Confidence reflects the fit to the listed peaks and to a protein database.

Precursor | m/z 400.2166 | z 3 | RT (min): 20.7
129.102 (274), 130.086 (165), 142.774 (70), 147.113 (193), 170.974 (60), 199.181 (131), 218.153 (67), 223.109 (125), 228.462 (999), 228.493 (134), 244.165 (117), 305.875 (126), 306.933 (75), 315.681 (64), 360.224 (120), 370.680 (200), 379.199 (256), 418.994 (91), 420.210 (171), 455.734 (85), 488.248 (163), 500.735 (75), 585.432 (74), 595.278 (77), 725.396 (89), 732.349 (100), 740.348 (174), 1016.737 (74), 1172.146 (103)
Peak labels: 147.113 (y1 +K) | 218.153 (y2 +A) | 360.224 (y4 +AA) | 740.348 (b6) | 370.680 (b6^2+) | 420.210 (b7^2+ +V) | 455.734 (b8^2+ +A) | 129.102 (y1-H2O) | 130.086 (y1-NH3)
Rank 1: HRVSMEVAAAK [almost certain, 99%]
Elemental formula: C50H87N17O15S; Explained intensity: 33%; Bonds covered: 5 of 10; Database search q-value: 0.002; Protein: 1-acyl-sn-glycerol-3-phosphate acyltransferase gamma (AGPAT3, Q9NRZ7); Protein positions: 185-195; Organism: Homo sapiens; Neutral mass: 1197.628 Da; Residues the ladder does not order: H1-E6

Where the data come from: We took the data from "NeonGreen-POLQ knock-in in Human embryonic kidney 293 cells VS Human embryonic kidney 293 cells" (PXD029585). Sample organism: Homo sapiens. Nuclear extracts (5 mg) immunoprecipitated with mNeonGreen-Trap magnetic agarose beads, on-bead trypsin/LysC digestion, C18 StageTip desalting; label-free nanoLC-MS/MS on Orbitrap Exploris 480. The sample: strain: HEK-293T; material: nuclear extract; extract: mNeonGreen-Trap immunoprecipitation. The digesting enzyme was trypsin. Mass spectrometer: Orbitrap Exploris 480. Fragmentation method: HCD.